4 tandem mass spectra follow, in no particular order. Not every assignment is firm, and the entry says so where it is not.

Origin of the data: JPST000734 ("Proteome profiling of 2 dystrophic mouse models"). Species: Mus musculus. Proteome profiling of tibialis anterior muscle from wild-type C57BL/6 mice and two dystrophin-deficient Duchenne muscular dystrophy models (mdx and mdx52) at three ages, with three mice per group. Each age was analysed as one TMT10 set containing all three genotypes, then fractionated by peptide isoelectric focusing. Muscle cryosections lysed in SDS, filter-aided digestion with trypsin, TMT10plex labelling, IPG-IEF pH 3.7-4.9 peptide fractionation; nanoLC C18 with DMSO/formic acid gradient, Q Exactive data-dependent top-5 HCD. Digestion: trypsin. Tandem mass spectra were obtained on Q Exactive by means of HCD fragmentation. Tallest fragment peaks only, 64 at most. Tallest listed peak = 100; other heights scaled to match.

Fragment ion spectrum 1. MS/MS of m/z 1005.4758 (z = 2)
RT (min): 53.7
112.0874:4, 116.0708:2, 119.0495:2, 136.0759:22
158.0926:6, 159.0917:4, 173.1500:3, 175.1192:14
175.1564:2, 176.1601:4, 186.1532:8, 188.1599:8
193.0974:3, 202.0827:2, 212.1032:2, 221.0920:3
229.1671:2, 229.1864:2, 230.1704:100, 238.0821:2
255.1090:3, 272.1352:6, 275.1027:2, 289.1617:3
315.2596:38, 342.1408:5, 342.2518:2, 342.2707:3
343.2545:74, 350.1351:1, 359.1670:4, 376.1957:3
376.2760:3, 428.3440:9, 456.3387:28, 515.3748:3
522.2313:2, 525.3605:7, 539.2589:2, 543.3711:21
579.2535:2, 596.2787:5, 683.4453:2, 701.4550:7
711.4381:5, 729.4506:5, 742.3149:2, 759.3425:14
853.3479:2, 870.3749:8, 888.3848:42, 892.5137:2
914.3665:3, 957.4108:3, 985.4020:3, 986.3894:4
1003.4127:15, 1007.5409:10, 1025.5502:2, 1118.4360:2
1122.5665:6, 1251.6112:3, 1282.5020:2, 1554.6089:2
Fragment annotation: 230.1704 [intact tag], 343.2545 [b1], 888.3848 [y7], 315.2596 [a1], 456.3387 [b2], 136.0759 [immonium Y], 543.3711 [b3], 1003.4127 [y8], 759.3425 [y6], 175.1192 [y1], 1007.5409 [b6], 428.3440 [a2], 870.3749 [y7-H2O], 701.4550 [a4], 525.3605 [b3-H2O], 1122.5665 [b7], 272.1352 [y2-NH3], 158.0926 [y1-NH3], 729.4506 [b4], 711.4381 [b4-H2O], 596.2787 [y5], 359.1670 [y3-NH3], 986.3894 [y8-NH3], 112.0874 [immonium R-NH3], 159.0917 [immonium W], 193.0974 [YG-CO internal], 515.3748 [a3], 1251.6112 [b8], 376.1957 [y3], 221.0920 [YG internal], 985.4020 [y8-H2O], 289.1617 [y2], 742.3149 [y6-NH3], 892.5137 [b5], 539.2589 [y4], 1554.6089 [y12], 522.2313 [y4-NH3], 202.0827 [SN internal], 1118.4360 [y9], 579.2535 [y5-NH3], 350.1351 [EYG internal]
Hits:
  [+229.1629]-LISWYDN[+0.9840]EYGYSNR (0.99)
Modified residues: a TMT 6/10/11-plex tag on the N-terminus and deamidation on N7 | Error: +0.0 ppm | Bond coverage: 13 of 13 | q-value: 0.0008

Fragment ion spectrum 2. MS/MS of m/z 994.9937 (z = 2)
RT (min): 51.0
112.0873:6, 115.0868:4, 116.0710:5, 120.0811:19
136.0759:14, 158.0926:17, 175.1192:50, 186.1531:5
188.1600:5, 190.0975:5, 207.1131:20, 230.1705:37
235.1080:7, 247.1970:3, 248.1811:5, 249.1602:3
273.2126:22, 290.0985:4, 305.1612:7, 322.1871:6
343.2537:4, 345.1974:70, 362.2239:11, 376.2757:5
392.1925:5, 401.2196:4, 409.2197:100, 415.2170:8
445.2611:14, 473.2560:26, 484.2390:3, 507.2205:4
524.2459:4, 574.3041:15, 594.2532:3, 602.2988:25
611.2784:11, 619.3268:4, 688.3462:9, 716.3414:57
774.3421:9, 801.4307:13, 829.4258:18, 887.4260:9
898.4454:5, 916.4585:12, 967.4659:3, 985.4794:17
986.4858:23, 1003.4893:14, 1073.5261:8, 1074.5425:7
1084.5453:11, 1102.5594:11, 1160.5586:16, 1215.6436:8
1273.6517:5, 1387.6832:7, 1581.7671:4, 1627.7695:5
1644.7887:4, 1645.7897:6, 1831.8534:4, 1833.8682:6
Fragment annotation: 409.2197 [y3], 345.1974 [b1], 716.3414 [b4], 175.1192 [y1], 230.1705 [intact tag], 473.2560 [b2], 602.2988 [b3], 986.4858 [y8], 207.1131 [SF-CO internal], 120.0811 [immonium F], 829.4258 [b5], 985.4794 [b7-H2O], 158.0926 [y1-NH3], 1160.5586 [y10], 574.3041 [a3], 136.0759 [immonium Y], 1003.4893 [b7], 445.2611 [a2], 801.4307 [a5], 916.4585 [b6], 1102.5594 [b8], 611.2784 [y5], 1084.5453 [b8-H2O], 887.4260 [y7], 688.3462 [a4], 774.3421 [y6], 1215.6436 [b9], 1073.5261 [y9], 235.1080 [SF internal], 305.1612 [y2-NH3], 1387.6832 [y12], 322.1871 [y2], 112.0873 [immonium R-NH3], 1645.7897 [y14 isotope], 1627.7695 [y14-NH3], 898.4454 [b6-H2O], 1273.6517 [y11], 392.1925 [y3-NH3], 1644.7887 [y14], 290.0985 [SDS internal], 507.2205 [y4-NH3], 524.2459 [y4], 594.2532 [y5-NH3]
Hits:
  [+229.1629]-N[+0.9840]QENISSVLYSDSFR (0.99)
Modified residues: a TMT 6/10/11-plex tag on the N-terminus and deamidation on N1 | Error: +1.9 ppm | Bond coverage: 14 of 14 | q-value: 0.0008

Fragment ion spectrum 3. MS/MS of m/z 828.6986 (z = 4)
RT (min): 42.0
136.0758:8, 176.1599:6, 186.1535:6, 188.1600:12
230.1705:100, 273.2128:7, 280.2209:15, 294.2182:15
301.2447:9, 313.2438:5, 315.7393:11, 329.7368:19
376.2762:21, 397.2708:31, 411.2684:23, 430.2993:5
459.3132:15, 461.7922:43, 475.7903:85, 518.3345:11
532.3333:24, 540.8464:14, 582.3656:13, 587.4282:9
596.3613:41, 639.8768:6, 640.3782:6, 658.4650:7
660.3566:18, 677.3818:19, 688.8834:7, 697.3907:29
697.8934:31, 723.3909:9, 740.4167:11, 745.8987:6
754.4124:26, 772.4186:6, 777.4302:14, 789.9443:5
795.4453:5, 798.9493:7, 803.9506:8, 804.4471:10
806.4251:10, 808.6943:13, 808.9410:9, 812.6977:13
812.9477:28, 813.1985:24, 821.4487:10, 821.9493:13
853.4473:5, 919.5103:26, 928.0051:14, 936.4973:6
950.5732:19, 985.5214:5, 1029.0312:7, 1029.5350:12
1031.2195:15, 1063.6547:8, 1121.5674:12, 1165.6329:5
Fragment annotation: 230.1705 [intact tag], 475.7903 [b4^2+], 596.3613 [b6^2+], 697.8934 [b8^2+ isotope], 697.3907 [b8^2+], 812.9477 [prec-CH4SO^4+ isotope], 919.5103 [y5-CH4SO], 754.4124 [b9^2+], 532.3333 [b5^2+], 813.1985 [prec-CH4SO^4+ 2nd isotope], 411.2684 [b3^2+], 376.2762 [y1], 329.7368 [b2^2+], 677.3818 [y3-CH4SO], 950.5732 [b4], 459.3132 [y2-CH4SO], 294.2182 [b1^2+], 821.9493 [y9-CH4SO^2+ isotope], 812.6977 [prec-CH4SO^4+], 1121.5674 [y7-CH4SO], 804.4471 [b10^2+ isotope], 806.4251 [y4-CH4SO], 821.4487 [y9-CH4SO^2+], 587.4282 [b1], 723.3909 [YK[+229.1629]SD internal], 136.0758 [immonium Y], 803.9506 [b10^2+], 1063.6547 [b5], 688.8834 [b8-NH3^2+], 658.4650 [b2], 640.3782 [b7^2+ isotope], 639.8768 [b7^2+], 745.8987 [b9-NH3^2+], 853.4473 [y9^2+]
Hits:
  [+229.1629]-K[+229.1629]AYELQSDNVYK[+229.1629]SDLEW[+31.9898]M[+15.9949]K[+229.1629] (0.80)

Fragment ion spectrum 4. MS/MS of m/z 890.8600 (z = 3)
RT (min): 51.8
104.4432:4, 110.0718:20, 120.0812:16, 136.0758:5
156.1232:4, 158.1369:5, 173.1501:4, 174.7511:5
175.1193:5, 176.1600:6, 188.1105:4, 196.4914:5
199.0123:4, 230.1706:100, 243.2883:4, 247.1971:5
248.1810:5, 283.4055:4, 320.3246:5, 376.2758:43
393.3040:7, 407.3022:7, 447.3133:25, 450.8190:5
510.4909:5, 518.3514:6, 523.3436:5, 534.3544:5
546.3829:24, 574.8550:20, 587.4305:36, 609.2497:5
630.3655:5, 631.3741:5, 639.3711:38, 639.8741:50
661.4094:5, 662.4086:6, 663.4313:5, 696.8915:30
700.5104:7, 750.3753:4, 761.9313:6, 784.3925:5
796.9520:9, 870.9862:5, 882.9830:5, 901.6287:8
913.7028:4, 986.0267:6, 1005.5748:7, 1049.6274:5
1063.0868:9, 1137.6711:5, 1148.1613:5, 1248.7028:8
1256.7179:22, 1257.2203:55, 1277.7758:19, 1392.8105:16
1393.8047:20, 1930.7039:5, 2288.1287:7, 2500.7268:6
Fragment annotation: 230.1706 [intact tag], 639.8741 [y9^2+ isotope], 376.2758 [y1], 639.3711 [y9^2+], 587.4305 [b1], 696.8915 [y10^2+], 447.3133 [y2], 546.3829 [y3], 574.8550 [y8^2+], 1393.8047 [b8 isotope], 1277.7758 [b7], 120.0812 [immonium F], 1392.8105 [b8], 796.9520 [b10^2+], 407.3022 [b3^2+], 700.5104 [b2], 662.4086 [y4 isotope], 450.8190 [b4^2+], 523.3436 [b5-H2O^2+], 661.4094 [y4], 136.0758 [immonium Y], 630.3655 [y9-H2O^2+]
Hits:
  [+229.1629]-K[+229.1629]LLSYVDDEAFIRDVAK[+229.1629] via the M+1 peak (0.99)
Modified residues: a TMT 6/10/11-plex tag on the N-terminus, a TMT 6/10/11-plex tag on K1 and a TMT 6/10/11-plex tag on K17 | Bond coverage: 12 of 16 | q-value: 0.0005